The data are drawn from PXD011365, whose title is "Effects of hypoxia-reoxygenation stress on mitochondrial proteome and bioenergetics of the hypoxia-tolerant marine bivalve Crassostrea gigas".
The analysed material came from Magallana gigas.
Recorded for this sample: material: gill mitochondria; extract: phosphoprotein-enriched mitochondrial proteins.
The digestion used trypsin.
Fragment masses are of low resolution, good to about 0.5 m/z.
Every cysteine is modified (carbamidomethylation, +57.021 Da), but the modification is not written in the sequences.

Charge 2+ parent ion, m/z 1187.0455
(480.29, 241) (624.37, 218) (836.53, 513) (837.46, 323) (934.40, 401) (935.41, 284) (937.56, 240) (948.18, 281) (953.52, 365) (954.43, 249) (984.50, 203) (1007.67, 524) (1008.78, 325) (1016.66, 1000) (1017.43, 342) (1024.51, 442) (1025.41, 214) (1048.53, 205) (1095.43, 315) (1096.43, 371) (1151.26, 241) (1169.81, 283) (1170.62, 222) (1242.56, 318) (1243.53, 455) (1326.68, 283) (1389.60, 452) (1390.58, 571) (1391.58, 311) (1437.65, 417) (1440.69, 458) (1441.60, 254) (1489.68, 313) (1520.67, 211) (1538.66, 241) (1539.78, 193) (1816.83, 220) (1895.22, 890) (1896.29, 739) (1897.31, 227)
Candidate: ITNTQAQQVFFAAEESDACSR, 90%
Molecular formula: C99H153N29O37S
Monoisotopic mass: 2372.0703 Da
Precursor error: +2.6 ppm
Intensity explained: 18%
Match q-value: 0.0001
Stretches of unproven order: I1-V9, E14-R21
Identified fragments:
953.52  y8
1024.51  y9
1095.43  y10
1242.56  y11
1389.60  y12
984.50  b9
954.43  y8 isotope
1025.41  y9 isotope